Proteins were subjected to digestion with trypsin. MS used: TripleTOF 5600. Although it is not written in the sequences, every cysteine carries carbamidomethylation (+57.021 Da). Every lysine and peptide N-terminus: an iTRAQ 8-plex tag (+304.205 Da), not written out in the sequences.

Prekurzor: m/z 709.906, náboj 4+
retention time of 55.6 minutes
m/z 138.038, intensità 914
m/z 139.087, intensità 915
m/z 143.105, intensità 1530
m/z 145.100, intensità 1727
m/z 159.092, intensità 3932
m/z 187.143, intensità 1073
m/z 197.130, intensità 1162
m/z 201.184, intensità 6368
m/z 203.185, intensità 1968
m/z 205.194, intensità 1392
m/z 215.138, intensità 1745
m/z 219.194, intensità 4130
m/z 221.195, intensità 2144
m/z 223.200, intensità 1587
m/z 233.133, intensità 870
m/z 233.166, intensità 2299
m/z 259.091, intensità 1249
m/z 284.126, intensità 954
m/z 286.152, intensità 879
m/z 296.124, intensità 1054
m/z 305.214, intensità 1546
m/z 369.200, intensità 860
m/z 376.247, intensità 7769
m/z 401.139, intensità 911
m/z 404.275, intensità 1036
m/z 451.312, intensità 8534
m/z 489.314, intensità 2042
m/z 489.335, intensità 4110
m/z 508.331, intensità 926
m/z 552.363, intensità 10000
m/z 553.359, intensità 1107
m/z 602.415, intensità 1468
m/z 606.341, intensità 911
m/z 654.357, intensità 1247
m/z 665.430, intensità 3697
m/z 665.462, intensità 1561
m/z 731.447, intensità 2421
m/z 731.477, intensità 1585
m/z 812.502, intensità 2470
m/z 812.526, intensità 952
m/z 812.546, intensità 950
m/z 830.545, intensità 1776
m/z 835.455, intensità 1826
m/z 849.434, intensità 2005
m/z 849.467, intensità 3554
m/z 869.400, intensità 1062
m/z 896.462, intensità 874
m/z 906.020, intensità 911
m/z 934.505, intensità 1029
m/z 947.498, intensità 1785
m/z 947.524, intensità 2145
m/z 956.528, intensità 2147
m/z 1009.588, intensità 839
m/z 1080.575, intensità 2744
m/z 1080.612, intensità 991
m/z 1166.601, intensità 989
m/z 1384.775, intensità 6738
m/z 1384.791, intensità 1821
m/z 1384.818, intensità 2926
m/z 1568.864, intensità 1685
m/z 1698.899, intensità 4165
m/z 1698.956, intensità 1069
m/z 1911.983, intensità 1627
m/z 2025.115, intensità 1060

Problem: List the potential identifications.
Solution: AILEVWRPDPSELTLFLTK
Probability: 99%
Other possibilities: n/a

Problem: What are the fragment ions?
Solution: 451.312 -> y1; 552.363 -> y2; 665.462 -> y3; 812.526 -> y4; 376.247 -> b1; 489.335 -> b2; 602.415 -> b3; 731.447 -> b4; 830.545 -> b5; 1384.791 -> b9; 1568.864 -> b11; 849.467 -> b12^2; 906.020 -> b13^2; 956.528 -> b14^2; 2025.115 -> b15; 947.524 -> b14-H2O^2; 159.092 -> immonium W; 305.214 -> whole tag

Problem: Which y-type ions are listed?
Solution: y1, y2, y3 and y4.

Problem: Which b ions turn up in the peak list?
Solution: b1, b2, b3, b4, b5, b9, b11, b12, b13, b14 and b15.

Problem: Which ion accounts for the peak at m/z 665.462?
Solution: At m/z 665.462 the ion is y3, which denotes the last 3 residues (LTK), charge 1+.